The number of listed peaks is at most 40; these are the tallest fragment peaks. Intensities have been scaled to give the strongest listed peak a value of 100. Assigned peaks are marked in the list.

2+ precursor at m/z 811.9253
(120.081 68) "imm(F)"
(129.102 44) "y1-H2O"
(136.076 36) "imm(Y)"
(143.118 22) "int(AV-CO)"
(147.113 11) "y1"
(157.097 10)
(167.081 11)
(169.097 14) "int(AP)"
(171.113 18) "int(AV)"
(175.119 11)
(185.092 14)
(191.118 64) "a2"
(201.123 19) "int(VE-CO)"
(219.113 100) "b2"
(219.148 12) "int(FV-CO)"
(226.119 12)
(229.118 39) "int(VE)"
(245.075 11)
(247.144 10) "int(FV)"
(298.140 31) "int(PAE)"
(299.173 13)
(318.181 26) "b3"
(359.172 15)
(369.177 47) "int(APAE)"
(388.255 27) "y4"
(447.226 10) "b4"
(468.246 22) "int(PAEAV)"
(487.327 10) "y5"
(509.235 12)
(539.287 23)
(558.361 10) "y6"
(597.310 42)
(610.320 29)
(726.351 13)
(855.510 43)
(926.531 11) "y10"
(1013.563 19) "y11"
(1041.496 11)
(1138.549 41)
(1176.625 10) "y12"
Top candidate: AFVEYSAPAEAVAAVK [99%]
Chemical formula: C75H115N17O23
Theoretical neutral mass: 1621.8352 Da
Intensity explained: 69%
Backbone bonds with an ion: 9 of 15
Source protein: Eukaryotic translation initiation factor 3 subunit B (PRT1, A0A177D327)
Residues: 91-106
Observed mass: 1621.836 Da
Peptide ends: one end was not made by the enzyme
Order not fixed by the main ion series: A1-F2, A7-E10, A13-V15

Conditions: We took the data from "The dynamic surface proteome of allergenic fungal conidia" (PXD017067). Sample details: organism: Alternaria alternata; material: resting conidia. Digested with trypsin. Instrument: Q Exactive.